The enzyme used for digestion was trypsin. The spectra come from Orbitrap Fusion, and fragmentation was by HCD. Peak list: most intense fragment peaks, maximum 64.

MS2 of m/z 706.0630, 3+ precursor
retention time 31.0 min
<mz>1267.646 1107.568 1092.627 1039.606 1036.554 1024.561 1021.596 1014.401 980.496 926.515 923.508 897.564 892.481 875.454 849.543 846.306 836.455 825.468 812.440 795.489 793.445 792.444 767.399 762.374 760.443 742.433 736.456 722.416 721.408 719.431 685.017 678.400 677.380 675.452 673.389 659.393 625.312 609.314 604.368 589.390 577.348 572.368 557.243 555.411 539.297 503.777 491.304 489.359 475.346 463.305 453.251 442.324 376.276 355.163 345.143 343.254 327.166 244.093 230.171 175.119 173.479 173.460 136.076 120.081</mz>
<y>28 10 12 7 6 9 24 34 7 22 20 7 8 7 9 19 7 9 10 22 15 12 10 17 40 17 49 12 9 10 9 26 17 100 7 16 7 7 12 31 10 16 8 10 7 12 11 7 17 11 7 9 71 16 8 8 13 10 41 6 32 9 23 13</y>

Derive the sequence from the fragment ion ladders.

Neutral precursor mass: 2115.167 Da, from m/z 706.0630 at charge 3+.

y ions, from the C-terminus, starting at water plus a proton (19.018):
y1 376.276: +357.258 = K(+229.16)
y2 475.346: +99.070 = V
y3 589.390: +114.044 = N
y4 736.456: +147.066 = F
y5 849.543: +113.087 = L/I
y7 1021.596: +172.053 = perhaps D + G (order unknown)
y8 1092.627: +71.031 = A
Subtracting the last y ion from MH+: 1023.55 = an open gap

The b ladder begins at 1.007 (a proton) and is read from the N-terminus:
b1 343.254: +342.247 = L/I with the terminal +229.16
b 572.368: +229.114 = perhaps Q + T (order unknown)
b 659.393: +87.025 = S
b 760.443: +101.050 = T
b 923.508: +163.065 = Y
b 1024.561: +101.053 = T
b 1267.646: +243.085 = perhaps D + Q, or E + N, or G + W (order unknown)

What the steps support is (tmt)-L[229.114 Da]STYTA[172.053 Da]LFNVK(tmt); they leave the rest open. L = Leu or Ile.

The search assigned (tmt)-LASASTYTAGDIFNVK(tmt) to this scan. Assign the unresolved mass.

ASA weighs 229.106, for the gap of 229.114.
GD weighs 172.048, for the gap of 172.053.
The peptide's calculated mass is 2115.162 Da.

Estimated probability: 99%
Ion assignments: 376.276 y(1) | 475.346 y(2) | 589.390 y(3) | 736.456 y(4) | 849.543 y(5) | 1021.596 y(7) | 1092.627 y(8) | 343.254 b(1) | 572.368 b(4) | 659.393 b(5) | 760.443 b(6) | 923.508 b(7) | 1024.561 b(8) | 1267.646 b(11) | 719.431 y(4)-NH3 | 742.433 b(6)-H2O | 244.093 internal-AGD | 345.143 internal-TAGD | 120.081 imm F | 136.076 imm Y | 230.171 intact tag